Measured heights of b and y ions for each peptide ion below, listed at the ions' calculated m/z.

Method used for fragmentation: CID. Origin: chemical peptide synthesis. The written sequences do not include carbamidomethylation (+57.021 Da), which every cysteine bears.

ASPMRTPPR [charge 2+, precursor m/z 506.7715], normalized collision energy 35
moz:159.076 | rel:2 | id:b2; moz:175.119 | rel:8 | id:y1
moz:256.129 | rel:1 | id:b3; moz:272.172 | rel:2 | id:y2
moz:313.690 | rel:2 | id:y5++; moz:369.224 | rel:28 | id:y3
moz:371.189 | rel:1 | id:b7++; moz:419.716 | rel:100 | id:b8++
moz:427.737 | rel:40 | id:y7++; moz:470.272 | rel:25 | id:y4
moz:471.253 | rel:12 | id:y8++; moz:543.271 | rel:12 | id:b5
moz:626.373 | rel:5 | id:y5; moz:644.318 | rel:15 | id:b6
moz:741.371 | rel:4 | id:b7; moz:838.424 | rel:12 | id:b8
moz:854.466 | rel:2 | id:y7

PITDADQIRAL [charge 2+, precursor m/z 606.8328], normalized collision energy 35
moz:211.144 | rel:18 | id:b2; moz:312.192 | rel:10 | id:b3
moz:359.240 | rel:29 | id:y3; moz:427.219 | rel:16 | id:b4
moz:472.324 | rel:18 | id:y4; moz:498.256 | rel:10 | id:b5
moz:501.764 | rel:3 | id:y9++; moz:505.767 | rel:35 | id:b9++
moz:541.285 | rel:33 | id:b10++; moz:558.306 | rel:3 | id:y10++
moz:600.383 | rel:17 | id:y5; moz:613.283 | rel:7 | id:b6
moz:715.410 | rel:28 | id:y6; moz:741.341 | rel:6 | id:b7
moz:786.447 | rel:25 | id:y7; moz:854.425 | rel:11 | id:b8
moz:901.474 | rel:25 | id:y8; moz:1002.521 | rel:100 | id:y9
moz:1010.527 | rel:2 | id:b9; moz:1115.605 | rel:5 | id:y10

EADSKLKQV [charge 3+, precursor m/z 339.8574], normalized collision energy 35
moz:118.086 | rel:3 | id:y1; moz:201.087 | rel:19 | id:b2
moz:244.166 | rel:4 | id:y4++; moz:246.145 | rel:2 | id:y2
moz:266.124 | rel:2 | id:b5++; moz:308.213 | rel:4 | id:y5++
moz:316.114 | rel:35 | id:b3; moz:322.666 | rel:8 | id:b6++
moz:351.729 | rel:88 | id:y6++; moz:374.240 | rel:3 | id:y3
moz:386.714 | rel:3 | id:b7++; moz:409.243 | rel:100 | id:y7++
moz:450.743 | rel:6 | id:b8++; moz:487.324 | rel:4 | id:y4
moz:531.241 | rel:1 | id:b5

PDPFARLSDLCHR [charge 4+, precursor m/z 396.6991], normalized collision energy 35
moz:175.119 | rel:2 | id:y1; moz:213.087 | rel:11 | id:b2
moz:236.608 | rel:1 | id:y3++; moz:293.150 | rel:17 | id:y4++
moz:312.178 | rel:5 | id:y2; moz:457.208 | rel:1 | id:b4
moz:457.903 | rel:100 | id:y11+++; moz:470.559 | rel:2 | id:b12+++
moz:472.209 | rel:5 | id:y3; moz:496.246 | rel:15 | id:y12+++
moz:500.248 | rel:16 | id:b9++; moz:556.790 | rel:2 | id:b10++
moz:564.291 | rel:7 | id:y9++; moz:585.293 | rel:2 | id:y4
moz:637.825 | rel:10 | id:y10++; moz:787.352 | rel:4 | id:y6